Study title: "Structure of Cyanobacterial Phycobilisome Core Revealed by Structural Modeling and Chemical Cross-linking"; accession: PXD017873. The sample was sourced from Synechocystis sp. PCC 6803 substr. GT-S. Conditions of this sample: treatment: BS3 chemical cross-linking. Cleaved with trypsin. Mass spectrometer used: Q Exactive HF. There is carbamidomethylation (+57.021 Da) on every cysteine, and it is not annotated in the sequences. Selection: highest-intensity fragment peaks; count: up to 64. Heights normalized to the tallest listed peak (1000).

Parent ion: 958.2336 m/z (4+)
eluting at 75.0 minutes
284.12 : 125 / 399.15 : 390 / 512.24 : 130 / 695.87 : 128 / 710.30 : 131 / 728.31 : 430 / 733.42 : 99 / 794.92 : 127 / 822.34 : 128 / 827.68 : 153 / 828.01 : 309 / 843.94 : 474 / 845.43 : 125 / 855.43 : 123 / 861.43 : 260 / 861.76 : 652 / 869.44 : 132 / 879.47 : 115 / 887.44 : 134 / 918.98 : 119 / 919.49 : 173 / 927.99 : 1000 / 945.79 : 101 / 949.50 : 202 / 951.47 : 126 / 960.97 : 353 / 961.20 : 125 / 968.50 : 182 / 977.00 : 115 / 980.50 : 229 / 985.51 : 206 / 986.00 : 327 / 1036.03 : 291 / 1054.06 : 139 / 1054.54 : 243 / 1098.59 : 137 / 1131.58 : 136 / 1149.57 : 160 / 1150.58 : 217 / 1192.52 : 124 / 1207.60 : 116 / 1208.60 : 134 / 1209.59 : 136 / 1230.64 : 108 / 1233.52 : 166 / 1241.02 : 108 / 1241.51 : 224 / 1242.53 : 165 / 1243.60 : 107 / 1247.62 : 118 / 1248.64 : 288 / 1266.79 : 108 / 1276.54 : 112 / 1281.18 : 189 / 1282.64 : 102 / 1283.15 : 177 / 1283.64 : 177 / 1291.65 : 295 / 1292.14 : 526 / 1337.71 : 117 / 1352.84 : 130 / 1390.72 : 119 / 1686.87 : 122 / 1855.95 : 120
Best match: EGSITSIQAVYVPADDLTDPAPATTFAHLDGTTVLSR
Posterior probability: 90%
Modified residues: none; Calculated mass: 3828.9058 Da; Error: -0.1 ppm; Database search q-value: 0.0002; Organism: Synechocystis sp.
Annotated peaks:
284.12,PAD internal
399.15,PADD internal
512.24,PADDL internal
733.42,y7
843.94,y16++
861.43,y25+++
861.76,y25+++ isotope
869.44,b9-H2O
879.47,y17++
887.44,b9
918.98,y18-H2O++
919.49,y18-NH3++
927.99,y18++
968.50,b10-H2O
977.00,y19-NH3++
985.51,y19++
986.00,y19++ isotope
1036.03,y20++
1098.59,y10
1131.58,b11-H2O
1149.57,b11
1150.58,b11 isotope
1207.60,y23++
1230.64,b12-H2O
1248.64,b12
1282.64,y25-H2O++
1283.15,y25-NH3++
1291.65,y25++
1686.87,y16